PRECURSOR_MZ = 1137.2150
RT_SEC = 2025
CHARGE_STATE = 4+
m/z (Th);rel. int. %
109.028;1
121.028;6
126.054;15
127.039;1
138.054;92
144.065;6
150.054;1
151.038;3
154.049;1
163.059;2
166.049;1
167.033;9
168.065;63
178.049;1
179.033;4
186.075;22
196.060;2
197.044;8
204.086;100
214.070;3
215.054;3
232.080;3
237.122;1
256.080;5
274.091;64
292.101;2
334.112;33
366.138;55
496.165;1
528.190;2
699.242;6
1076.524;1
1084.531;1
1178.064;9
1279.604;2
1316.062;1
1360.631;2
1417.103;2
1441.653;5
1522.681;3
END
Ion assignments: none made
ID: not identified
Precursor neutral mass: 4544.831 Da

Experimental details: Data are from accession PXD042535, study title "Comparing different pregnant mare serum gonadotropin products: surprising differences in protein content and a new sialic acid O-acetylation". Sample species: Equus caballus. The sample: material: pregnant mare serum gonadotropin product; product: company B. The digestion used trypsin. These spectra were measured on Q Exactive.